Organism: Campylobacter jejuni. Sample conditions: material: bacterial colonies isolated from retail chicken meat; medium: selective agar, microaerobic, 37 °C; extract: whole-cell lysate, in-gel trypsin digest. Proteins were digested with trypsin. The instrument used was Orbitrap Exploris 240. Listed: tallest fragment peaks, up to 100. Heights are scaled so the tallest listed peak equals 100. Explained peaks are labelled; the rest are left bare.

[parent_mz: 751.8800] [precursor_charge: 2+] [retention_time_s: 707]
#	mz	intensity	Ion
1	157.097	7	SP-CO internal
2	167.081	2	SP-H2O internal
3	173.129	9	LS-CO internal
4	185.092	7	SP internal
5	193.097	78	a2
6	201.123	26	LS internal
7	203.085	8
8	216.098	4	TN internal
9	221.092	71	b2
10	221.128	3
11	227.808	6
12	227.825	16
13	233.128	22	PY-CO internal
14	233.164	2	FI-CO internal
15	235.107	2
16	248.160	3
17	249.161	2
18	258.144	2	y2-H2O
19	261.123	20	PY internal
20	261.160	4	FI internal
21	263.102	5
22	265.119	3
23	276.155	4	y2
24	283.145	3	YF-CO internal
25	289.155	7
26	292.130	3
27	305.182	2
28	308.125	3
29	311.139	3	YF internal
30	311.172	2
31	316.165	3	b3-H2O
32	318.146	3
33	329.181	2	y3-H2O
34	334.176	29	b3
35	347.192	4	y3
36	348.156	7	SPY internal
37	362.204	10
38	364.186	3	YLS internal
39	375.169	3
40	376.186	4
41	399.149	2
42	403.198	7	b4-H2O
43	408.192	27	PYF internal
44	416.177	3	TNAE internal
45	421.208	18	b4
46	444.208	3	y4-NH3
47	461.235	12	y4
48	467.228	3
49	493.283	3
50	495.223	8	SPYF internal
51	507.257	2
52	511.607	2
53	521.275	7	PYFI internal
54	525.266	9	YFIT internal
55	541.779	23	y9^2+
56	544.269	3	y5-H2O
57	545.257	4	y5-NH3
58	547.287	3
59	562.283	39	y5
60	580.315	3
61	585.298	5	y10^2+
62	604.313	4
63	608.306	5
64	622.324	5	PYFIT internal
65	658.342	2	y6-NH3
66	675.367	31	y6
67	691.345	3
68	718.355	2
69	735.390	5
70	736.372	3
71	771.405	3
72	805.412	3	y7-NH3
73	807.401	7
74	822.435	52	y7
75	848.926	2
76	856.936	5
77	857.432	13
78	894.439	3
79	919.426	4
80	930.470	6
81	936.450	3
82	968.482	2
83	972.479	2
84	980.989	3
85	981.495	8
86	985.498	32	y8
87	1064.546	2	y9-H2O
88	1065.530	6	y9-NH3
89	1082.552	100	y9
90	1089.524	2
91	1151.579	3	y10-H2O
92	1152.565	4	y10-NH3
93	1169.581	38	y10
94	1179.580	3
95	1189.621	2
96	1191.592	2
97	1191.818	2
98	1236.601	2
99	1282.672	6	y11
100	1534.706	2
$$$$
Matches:
  GYLSPYFITNAEK [very high]
Chemical formula: C71H103N15O21; Calculated mass: 1501.7453 Da; Explained intensity: 79%; Backbone bonds with an ion: 10 of 12; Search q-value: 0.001; Protein: Chaperonin GroEL (groEL, O69289); Location: 197-209